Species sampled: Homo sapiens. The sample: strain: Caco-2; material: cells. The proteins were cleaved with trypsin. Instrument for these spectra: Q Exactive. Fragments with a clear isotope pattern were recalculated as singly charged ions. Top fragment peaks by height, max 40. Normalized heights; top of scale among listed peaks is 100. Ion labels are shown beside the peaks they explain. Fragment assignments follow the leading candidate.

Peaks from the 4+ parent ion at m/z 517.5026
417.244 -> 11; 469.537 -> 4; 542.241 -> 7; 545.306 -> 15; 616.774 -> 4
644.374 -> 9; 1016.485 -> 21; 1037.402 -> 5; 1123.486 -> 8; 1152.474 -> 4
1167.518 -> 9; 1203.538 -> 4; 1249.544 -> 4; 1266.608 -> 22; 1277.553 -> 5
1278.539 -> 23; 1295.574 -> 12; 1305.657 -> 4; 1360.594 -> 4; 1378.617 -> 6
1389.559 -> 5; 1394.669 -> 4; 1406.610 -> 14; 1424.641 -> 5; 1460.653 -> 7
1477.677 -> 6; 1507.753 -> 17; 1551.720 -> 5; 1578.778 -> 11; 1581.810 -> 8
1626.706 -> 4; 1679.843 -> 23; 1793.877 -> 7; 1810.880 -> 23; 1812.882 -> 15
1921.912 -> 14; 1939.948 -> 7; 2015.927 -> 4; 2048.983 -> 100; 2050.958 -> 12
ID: none found